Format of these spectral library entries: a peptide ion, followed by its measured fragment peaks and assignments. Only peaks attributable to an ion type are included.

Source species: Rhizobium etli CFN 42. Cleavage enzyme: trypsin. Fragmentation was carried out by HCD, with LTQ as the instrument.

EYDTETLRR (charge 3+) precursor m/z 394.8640
136.076 66 immonium Y
175.119 55 y1
265.119 11 a2
273.180 21 y4++
275.103 10 b2-H2O
337.702 16 y5++
379.221 8 y6-H2O++
388.225 90 y6++
436.734 28 y7-H2O++
445.739 100 y7++
527.272 7 y8++
528.326 18 y4-NH3
657.369 11 y5-NH3
Certainty: high, 99%

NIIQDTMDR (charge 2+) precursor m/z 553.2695
175.119 20 y1
200.140 98 a2
228.135 36 b2
341.219 9 b3
522.235 18 y4
637.263 26 y5
747.309 6 y6-H2O
748.295 11 y6-NH3
765.321 54 y6
878.405 100 y7
Certainty: high, 99%

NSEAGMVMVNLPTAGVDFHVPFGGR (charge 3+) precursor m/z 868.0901
174.088 8 a2
175.120 8 y1
202.083 30 b2
214.119 9 int(VN)
231.117 11 int(MV)
288.139 7 int(GMV)
313.115 12 b3-H2O
331.126 21 b3
345.160 26 int(MVN)
442.157 7 b5-NH3
458.244 9 int(MVNL)
533.285 100 y5
573.198 7 b6-NH3
590.225 8 b6
632.353 15 y6
728.873 51 y14++
769.413 14 y7
785.415 10 y15++
842.436 8 y16++
916.482 27 y8
957.488 10 y18++
1031.508 20 y9
1187.600 28 y11
1258.639 11 y12
1359.685 9 y13
1456.738 100 y14
1569.823 7 y15
1683.864 8 y16
Certainty: high, 99%

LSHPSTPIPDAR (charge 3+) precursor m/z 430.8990
110.072 8 immonium H
158.093 23 y1-NH3
175.119 33 y1
229.130 6 y2-NH3
229.622 22 y4++
246.157 100 y2
320.172 5 b3-H2O
338.183 16 b3
351.683 7 b7-H2O++
360.688 4 b7++
361.184 11 y3
441.210 5 y4-NH3
458.237 84 y4
605.306 36 b6-H2O
623.316 37 b6
Certainty: high, 99%

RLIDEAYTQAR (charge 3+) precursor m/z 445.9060
136.076 99 immonium Y
175.119 100 y1
374.216 29 y3
475.264 86 y4
498.305 62 b4
621.300 65 y5-NH3
627.348 82 b5
638.327 62 y5
698.385 63 b6
Certainty: high, 99%

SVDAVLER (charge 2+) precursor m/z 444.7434
158.093 6 y1-NH3
159.113 92 a2
175.119 44 y1
187.108 16 b2
286.140 5 int(VDA)
302.136 8 b3
417.247 12 y3
516.315 13 y4
587.352 27 y5
702.380 100 y6
Certainty: high, 99%